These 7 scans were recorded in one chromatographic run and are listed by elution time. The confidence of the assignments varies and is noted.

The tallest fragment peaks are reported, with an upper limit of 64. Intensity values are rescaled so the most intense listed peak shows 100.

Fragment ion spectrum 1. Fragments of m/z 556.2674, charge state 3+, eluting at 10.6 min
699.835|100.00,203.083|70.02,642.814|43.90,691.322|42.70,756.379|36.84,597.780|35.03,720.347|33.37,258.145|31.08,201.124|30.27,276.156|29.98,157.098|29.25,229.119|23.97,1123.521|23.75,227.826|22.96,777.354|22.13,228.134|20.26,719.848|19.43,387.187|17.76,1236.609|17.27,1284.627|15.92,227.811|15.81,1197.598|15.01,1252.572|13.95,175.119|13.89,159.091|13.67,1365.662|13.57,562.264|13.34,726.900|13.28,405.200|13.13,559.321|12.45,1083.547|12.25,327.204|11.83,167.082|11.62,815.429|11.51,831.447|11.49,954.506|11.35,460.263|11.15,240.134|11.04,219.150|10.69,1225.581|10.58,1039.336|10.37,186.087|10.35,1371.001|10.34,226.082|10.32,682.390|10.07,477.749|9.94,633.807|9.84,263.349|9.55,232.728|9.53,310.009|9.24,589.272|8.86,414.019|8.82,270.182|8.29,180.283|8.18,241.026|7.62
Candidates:
  IDMIASAMSATDERR: very likely, 90%
Protein's organism: Campylobacter jejuni; Observed mass: 1665.780 Da
Interpreted peaks: 175.119 (y1) | 460.263 (y3) | 1123.521 (y10) | 562.264 (y10^2+) | 597.780 (y11^2+) | 719.848 (y13^2+) | 777.354 (y14^2+) | 229.119 (b2) | 589.272 (y11-NH3^2+) | 201.124 (a2) | 720.347 (y13^2+ isotope)

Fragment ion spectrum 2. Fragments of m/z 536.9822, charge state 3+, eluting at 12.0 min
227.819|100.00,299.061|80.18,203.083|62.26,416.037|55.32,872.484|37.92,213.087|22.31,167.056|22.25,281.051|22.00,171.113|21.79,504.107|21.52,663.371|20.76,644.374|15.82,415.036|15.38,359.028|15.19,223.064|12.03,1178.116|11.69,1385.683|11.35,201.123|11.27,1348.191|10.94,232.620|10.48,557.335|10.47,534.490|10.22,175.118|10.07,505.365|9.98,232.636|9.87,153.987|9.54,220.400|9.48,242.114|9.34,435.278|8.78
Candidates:
  AVLPDLKDIEIINR: very likely, 90%
Observed mass: 1607.925 Da
Interpreted peaks: 175.118 (y1) | 644.374 (y5) | 872.484 (y7) | 557.335 (y9^2+) | 663.371 (y11^2+) | 171.113 (b2)

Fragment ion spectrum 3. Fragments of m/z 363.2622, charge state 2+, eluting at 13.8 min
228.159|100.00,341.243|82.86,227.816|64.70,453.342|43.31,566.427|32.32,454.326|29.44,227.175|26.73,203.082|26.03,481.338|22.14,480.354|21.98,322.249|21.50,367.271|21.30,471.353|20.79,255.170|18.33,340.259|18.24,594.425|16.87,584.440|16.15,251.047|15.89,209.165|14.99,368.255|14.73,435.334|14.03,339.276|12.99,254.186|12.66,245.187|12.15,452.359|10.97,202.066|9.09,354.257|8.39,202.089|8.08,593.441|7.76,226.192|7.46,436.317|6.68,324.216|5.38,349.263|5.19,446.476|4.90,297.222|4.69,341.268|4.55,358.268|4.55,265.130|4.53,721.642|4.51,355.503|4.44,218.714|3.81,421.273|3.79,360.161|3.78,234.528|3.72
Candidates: unknown
Observed mass: 724.510 Da

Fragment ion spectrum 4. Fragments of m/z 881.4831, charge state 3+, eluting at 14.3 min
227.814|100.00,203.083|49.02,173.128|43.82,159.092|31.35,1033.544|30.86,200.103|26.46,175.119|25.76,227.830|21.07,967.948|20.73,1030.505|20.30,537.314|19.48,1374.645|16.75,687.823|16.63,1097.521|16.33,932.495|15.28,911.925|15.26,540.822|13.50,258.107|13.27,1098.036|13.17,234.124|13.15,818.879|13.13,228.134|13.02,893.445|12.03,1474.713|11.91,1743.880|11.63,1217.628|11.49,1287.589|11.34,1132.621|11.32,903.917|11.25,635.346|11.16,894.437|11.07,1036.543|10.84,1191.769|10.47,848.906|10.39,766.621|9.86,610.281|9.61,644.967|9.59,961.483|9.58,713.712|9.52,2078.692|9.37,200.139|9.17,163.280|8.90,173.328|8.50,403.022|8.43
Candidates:
  LVNQDKVLGLIGEMVTANTLQVMR: toss-up, 60%
Observed mass: 2641.427 Da
Interpreted peaks: 175.119 (y1) | 932.495 (y8) | 1033.544 (y9) | 1132.621 (y10) | 540.822 (b10^2+)

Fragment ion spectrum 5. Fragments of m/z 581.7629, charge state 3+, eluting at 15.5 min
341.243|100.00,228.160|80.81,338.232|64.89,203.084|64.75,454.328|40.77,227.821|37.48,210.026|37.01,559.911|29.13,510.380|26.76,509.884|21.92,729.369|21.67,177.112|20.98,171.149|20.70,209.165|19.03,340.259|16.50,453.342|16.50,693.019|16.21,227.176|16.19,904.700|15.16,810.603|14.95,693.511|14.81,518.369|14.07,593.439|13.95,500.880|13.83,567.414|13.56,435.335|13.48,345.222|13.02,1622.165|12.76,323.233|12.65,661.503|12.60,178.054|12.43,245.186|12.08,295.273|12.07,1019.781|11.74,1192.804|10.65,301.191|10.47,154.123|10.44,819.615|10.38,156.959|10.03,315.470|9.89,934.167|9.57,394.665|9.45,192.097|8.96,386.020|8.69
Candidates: no reliable match
Observed mass: 1742.267 Da

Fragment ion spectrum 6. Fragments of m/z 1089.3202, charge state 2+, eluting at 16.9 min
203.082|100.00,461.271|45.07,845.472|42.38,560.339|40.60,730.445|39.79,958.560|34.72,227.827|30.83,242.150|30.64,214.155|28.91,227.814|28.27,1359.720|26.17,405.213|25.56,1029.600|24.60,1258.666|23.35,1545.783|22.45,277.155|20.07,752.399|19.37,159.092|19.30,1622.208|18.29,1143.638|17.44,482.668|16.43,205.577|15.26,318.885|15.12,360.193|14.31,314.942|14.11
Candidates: unassigned
Observed mass: 2176.626 Da

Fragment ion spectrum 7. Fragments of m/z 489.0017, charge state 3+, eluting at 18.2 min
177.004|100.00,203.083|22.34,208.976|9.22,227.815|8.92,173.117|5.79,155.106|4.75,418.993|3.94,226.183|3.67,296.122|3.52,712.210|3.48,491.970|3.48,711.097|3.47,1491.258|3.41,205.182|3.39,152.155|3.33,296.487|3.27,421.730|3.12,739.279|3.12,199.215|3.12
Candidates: unassigned
Observed mass: 1463.983 Da

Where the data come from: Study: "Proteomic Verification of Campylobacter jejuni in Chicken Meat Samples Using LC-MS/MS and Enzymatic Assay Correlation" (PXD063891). Organism(s): Campylobacter jejuni. Bacterial colonies isolated from retail chicken meat, screened with a chromogenic hippuricase assay for Campylobacter jejuni, were analysed by shotgun proteomics to verify species identity. Isolates with both positive and negative enzymatic results were included. Colonies lysed in urea or SDS loading buffer with heat, short SDS-PAGE stacking into one band, in-gel trypsin digestion, desalting; nanoLC C18 20-min gradient, Orbitrap Exploris 240 positive mode DDA. Conditions of this sample: material: bacterial colonies isolated from retail chicken meat; medium: selective agar, microaerobic, 37 °C; extract: whole-cell lysate, in-gel trypsin digest. Cleaved with trypsin. The spectra were recorded on Orbitrap Exploris 240.